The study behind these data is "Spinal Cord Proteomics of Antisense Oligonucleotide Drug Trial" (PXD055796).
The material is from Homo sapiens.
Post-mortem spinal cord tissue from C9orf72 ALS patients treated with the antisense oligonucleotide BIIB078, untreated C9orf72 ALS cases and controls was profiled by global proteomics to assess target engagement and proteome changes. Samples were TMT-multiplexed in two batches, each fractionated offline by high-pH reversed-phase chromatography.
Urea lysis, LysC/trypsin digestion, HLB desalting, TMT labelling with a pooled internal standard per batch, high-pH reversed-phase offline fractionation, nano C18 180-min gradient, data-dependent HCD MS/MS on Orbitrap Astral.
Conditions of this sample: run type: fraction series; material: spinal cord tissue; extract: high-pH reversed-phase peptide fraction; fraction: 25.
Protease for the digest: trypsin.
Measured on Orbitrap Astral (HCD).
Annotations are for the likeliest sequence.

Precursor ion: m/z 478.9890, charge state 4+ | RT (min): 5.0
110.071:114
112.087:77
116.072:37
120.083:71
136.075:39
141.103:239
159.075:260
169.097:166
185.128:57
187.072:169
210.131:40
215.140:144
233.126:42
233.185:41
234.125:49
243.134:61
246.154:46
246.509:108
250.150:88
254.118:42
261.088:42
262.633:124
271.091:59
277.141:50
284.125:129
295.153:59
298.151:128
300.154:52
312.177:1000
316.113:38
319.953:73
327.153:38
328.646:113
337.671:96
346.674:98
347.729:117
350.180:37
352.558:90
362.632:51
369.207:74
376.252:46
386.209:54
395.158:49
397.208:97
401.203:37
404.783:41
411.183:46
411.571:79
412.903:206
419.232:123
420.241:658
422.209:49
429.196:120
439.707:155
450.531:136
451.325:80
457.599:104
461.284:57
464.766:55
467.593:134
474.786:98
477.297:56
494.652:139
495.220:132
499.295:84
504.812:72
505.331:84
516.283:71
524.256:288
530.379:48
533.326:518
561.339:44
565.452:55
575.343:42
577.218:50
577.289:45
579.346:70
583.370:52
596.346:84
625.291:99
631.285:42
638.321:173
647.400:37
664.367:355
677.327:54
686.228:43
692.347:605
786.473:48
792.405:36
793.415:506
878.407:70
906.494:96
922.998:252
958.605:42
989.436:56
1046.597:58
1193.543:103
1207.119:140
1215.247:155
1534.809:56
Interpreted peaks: 312.177 -> y2 +HR; 524.256 -> y4 +PD; 262.633 -> y4^2+; 298.151 -> y5^2+ +A; 692.347 -> y6 +P; 346.674 -> y6^2+; 878.407 -> y8 +GE; 439.707 -> y8^2+; 625.291 -> y11^2+ +EIE; 420.241 -> b1 +(+304.21)-D; 533.326 -> b2 +I; 664.367 -> b3 +M; 793.415 -> b4 +E; 906.494 -> b5 +I; 295.153 -> y2-NH3; 254.118 -> y4-NH3^2+; 577.289 -> y5-H2O; 337.671 -> y6-H2O^2+; 989.436 -> y9-H2O; 495.220 -> y9-H2O^2+; 505.331 -> a2; 638.321 -> p^3+; 141.103 -> internal PA-CO; 159.075 -> internal EG-CO; 169.097 -> internal PA; 187.072 -> internal EG; 215.140 -> internal EI-CO; 243.134 -> internal EI; 261.088 -> internal ME; 284.125 -> internal GEP; 300.154 -> internal IEG; 316.113 -> internal EGE; 429.196 -> internal EIEG; 110.071 -> imm H; 112.087 -> imm R-NH3
Candidate sequences:
* (+304.21)-DIMEIEGEPAPDHR	almost certain
Modifications: a TMTpro tag on the N-terminus
Chemical formula: C75[13C]7H130N20[15N]2O28S
Error: -2.7 ppm
Matched intensity: 60%
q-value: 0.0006
From protein: Microtubule-actin cross-linking factor 1, isoforms 1/2/3/4/5 (MACF1, Q9UPN3)